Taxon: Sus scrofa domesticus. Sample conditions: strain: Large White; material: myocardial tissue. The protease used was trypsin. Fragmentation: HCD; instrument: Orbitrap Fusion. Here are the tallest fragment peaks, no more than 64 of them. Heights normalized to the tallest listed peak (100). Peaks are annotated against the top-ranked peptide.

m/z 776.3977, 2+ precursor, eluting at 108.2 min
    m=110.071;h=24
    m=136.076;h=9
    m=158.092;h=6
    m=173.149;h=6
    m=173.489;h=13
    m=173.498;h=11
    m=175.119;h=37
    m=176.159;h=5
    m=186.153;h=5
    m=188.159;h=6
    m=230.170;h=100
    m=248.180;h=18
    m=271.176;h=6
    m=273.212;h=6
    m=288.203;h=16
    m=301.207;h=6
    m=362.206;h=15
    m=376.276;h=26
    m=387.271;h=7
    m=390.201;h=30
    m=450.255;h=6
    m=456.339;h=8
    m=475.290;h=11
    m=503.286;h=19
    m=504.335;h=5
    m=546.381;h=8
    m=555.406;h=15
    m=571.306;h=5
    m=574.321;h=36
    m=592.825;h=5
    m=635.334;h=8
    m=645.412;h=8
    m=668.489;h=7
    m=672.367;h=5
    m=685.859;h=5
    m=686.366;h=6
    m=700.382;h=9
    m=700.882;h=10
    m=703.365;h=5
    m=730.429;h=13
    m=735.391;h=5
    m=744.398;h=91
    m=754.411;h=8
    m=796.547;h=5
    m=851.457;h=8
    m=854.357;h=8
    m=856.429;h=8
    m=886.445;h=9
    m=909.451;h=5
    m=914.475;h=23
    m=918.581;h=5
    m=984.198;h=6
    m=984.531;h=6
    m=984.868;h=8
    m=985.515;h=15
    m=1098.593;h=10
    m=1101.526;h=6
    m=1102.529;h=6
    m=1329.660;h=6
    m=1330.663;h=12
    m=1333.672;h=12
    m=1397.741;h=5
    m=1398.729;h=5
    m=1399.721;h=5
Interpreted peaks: y1+ +R 175.12, y2+ +L 288.20, y3+ +V 387.27, b1+ +(tmt)-C(cam) 390.20, b2+ +L 503.29, b3+ +A 574.32, y1-NH3+ 158.09, y2-NH3+ 271.18, y8-CH4SO+ 914.48, y9-CH4SO+ 985.52, y10-CH4SO+ 1098.59, b5-CH4SO+ 754.41, b8-CH4SO+ 1101.53, a1+ 362.21, a2+ 475.29, precursor-CH4SO++ 744.40, tag ion 230.17, b8-CH4SO+ 13C 1102.53
Best match: (tmt)-C(cam)LAPM(ox)MSEVLR
Reliability: 0.65
Other candidates: (tmt)-C(cam)LAPMM(ox)SEVLR, 0.35
Precursor neutral mass: 1550.781 Da